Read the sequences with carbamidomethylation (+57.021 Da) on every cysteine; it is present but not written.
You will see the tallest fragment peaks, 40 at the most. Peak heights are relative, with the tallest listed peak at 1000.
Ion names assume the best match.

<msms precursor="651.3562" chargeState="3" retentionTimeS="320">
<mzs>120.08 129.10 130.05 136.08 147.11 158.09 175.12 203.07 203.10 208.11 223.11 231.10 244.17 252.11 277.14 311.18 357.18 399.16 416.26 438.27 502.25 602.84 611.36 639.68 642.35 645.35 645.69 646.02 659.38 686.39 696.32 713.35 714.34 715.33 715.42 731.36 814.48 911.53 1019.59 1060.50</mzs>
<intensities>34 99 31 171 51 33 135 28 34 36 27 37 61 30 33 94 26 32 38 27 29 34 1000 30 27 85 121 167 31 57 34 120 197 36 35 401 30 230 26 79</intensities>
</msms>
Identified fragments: 158.09 is y1-NH3, 175.12 is y1, 208.11 is b2-H2O, 311.18 is internal PGR, 357.18 is b6-H2O++, 416.26 is y3, 502.25 is b4-NH3, 602.84 is y11-NH3++, 611.36 is y11++, 645.35 is parent-H2O+++, 645.69 is parent-NH3+++, 646.02 is parent-NH3+++ M+1, 713.35 is b6-H2O, 714.34 is b6-NH3, 731.36 is b6, 814.48 is y7, 911.53 is y8
Best hit: QPHRPDPGRPVGLEQLR
Estimated probability: 90%
PTMs: none; Chemical formula: C84H138N30O24; Error: -1.7 ppm; Intensity explained: 73%; Cleavages seen: 5 of 16; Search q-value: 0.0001; Source protein: Acireductone dioxygenase (ADI1, Q9BV57); Protein positions: 16-32; Organism: Homo sapiens; Measured neutral mass: 1951.047 Da

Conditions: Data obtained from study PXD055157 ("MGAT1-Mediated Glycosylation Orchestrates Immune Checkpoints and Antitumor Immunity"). The origin of the sample is Homo sapiens. Sample conditions: strain: MDA-MB-468; material: cell lysate; extract: anti-Flag immunopurification, on-bead digest. The enzyme used for digestion was trypsin. Instrument: Q Exactive Plus (fragmentation by HCD).